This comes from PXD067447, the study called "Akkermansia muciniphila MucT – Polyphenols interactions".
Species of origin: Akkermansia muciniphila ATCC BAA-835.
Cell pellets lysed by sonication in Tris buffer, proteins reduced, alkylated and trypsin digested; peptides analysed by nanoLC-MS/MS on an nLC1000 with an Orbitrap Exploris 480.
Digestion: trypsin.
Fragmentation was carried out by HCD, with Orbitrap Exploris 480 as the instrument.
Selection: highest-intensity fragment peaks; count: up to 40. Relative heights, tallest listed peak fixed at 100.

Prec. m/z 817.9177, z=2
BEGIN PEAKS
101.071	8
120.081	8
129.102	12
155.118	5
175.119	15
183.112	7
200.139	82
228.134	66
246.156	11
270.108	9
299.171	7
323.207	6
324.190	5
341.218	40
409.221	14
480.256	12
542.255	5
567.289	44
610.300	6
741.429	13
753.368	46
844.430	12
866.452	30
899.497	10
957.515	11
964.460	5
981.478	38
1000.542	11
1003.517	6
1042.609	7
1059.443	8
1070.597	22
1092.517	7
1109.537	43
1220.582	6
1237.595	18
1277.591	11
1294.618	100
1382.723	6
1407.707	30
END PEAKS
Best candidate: NLLGQQDLWSAYAR
ID confidence: 99%
Modified residues: none; Chemical formula: C73H111N21O22; Calculated mass: 1633.8213 Da; Precursor mass error: -0.2 ppm; Explained intensity: 80%; Backbone bonds with an ion: 12 of 13; Protein: Prepilin-type N-terminal cleavage/methylation domain-containing protein (Amuc_1525, B2ULF9); Protein positions: 200-213; Measured neutral mass: 1633.821 Da
Annotated peaks: Imm-Q = 101.071, y1 = 175.119, a2 = 200.139, b2 = 228.134, y2 = 246.156, internal LGQ = 299.171, b3-H2O = 323.207, b3-NH3 = 324.190, b3 = 341.218, y3 = 409.221, y4 = 480.256, y5 = 567.289, y10-H2O++ = 610.300, y6 = 753.368, y7 = 866.452, y8-NH3 = 964.460, y8 = 981.478, y9-NH3 = 1092.517, y9 = 1109.537, y10 = 1237.595, y11-NH3 = 1277.591, y11 = 1294.618, y12 = 1407.707
Probable co-eluting peptide: RVQFTPDLLPGDITGTPVLQER/3 at m/z 818.11, with y6 = 741.429, b7 = 844.430, y8 = 899.497, b8 = 957.515, y9 = 1000.542, b9 = 1070.597, y13 = 1382.723